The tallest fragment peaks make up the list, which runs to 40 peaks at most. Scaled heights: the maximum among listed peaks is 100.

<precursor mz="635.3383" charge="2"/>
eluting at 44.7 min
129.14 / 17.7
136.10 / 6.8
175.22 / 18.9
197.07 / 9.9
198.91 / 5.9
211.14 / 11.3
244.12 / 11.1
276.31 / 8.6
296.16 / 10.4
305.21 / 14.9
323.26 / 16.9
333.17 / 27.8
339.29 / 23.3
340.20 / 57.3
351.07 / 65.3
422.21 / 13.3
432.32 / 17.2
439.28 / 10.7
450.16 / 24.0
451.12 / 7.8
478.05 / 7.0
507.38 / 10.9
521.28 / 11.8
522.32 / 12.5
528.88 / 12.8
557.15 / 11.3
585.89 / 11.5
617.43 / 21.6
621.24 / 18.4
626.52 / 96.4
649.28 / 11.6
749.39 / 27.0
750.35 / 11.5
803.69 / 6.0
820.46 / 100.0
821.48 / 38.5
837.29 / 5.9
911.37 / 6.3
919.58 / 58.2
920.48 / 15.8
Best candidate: [Acetyl]-GGGHVAQVYAIR (prob. 0.75)
Matched peaks:
mz,ion
129.14,a2
136.10,imm Y
175.22,y1
197.07,b3-17
333.17,b4-18
351.07,b4
422.21,a5
432.32,b5-18
450.16,b5
451.12,b5 iso1
521.28,b6
522.32,y4
528.88,y9^2
585.89,y11^2
626.52,precursor-18^2
649.28,b7
749.39,y6
750.35,y6 iso1
820.46,y7
821.48,y7 iso1
911.37,b9
919.58,y8
920.48,y8 iso1

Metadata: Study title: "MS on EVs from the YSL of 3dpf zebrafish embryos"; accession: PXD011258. Biological source: Danio rerio. Experimental condition: material: extracellular vesicles. Proteins were digested with trypsin. Instrument: LTQ Orbitrap, HCD. Expect fragment mass errors of up to 0.5 m/z.